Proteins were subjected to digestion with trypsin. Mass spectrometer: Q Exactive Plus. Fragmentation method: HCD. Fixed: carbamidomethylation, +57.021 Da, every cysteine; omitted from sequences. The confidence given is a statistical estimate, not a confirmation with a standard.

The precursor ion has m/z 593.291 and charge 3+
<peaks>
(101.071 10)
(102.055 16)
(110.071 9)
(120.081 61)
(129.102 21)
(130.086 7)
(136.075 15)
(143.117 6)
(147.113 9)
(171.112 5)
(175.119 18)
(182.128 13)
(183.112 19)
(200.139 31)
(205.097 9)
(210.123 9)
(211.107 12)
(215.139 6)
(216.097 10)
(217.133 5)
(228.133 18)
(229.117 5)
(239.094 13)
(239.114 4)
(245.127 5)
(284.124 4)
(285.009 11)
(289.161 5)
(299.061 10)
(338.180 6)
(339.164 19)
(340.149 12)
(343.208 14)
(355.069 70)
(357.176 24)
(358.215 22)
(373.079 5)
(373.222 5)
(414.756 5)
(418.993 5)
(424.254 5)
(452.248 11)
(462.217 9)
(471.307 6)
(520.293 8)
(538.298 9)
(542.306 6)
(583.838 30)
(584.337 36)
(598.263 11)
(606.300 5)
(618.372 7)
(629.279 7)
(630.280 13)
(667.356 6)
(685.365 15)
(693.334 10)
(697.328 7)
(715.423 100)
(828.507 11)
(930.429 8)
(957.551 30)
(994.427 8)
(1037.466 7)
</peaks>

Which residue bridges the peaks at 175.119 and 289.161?
The gap equals 114.042 and corresponds to asparagine (N), which has a residue mass of 114.043.

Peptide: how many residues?
Peptide length = 16 residues.

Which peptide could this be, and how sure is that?
HTISVFVGDESGM(+15.99)INR - high, 99%

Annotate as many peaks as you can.
175.119 → y(1)
289.161 → y(2)
606.300 → y(5)
693.334 → y(6)
994.427 → y(9)
239.114 → b(2)
538.298 → b(5)
685.365 → b(6)
542.306 → y(5)-CH4SO
930.429 → y(9)-CH4SO
520.293 → b(5)-H2O
667.356 → b(6)-H2O
102.055 → immonium E
110.071 → immonium H
120.081 → immonium F